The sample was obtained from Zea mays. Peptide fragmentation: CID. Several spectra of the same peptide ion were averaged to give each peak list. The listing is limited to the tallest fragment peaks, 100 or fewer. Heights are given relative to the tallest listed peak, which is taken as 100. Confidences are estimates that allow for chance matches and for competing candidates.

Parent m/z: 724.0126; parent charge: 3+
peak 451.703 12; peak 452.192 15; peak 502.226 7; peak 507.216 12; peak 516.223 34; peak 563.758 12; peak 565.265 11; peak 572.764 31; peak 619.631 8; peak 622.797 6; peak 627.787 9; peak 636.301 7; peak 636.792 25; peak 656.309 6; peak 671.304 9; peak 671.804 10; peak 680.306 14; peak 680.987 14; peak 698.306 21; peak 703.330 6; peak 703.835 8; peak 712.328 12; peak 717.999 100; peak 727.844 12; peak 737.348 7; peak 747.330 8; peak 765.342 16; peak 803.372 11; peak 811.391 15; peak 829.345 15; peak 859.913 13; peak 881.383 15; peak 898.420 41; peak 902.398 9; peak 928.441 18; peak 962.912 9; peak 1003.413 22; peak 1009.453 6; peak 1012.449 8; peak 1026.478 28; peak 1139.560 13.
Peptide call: EGQHLAEHELQSLC(+57.02)EYVK (99%)
Formula: C93H144N26O32S
Theoretical neutral mass: 2169.0161 Da
Share of listed intensity explained: 86%
Matched peaks:
precursor-H2O^3: 717.999
y(7): 898.420
b(9)^2: 516.223
b(10)^2: 572.764
y(8): 1026.478
b(11)^2: 636.792
y(5): 698.306
y(15)^2: 928.441
b(7): 765.342
y(6): 811.391
b(15)^2: 881.383
b(12)^2: 680.306
y(17)^3: 680.987
y(14)^2: 859.913
y(9): 1139.560
b(13)-H2O^2: 727.844
b(10)-H2O^2: 563.758
b(8)^2: 451.703
b(9)-H2O^2: 507.216
y(13)^2: 803.372
b(5): 565.265
b(12)-H2O^2+i: 671.804
b(8): 902.398
b(12)-H2O^2: 671.304
b(11)-H2O^2: 627.787
b(16)^2: 962.912
y(11)^2+i: 703.835
b(17)^2: 1012.449
b(7)-H2O: 747.330
b(6): 636.301
a(7): 737.348
y(11)^2: 703.330
y(8)-NH3: 1009.453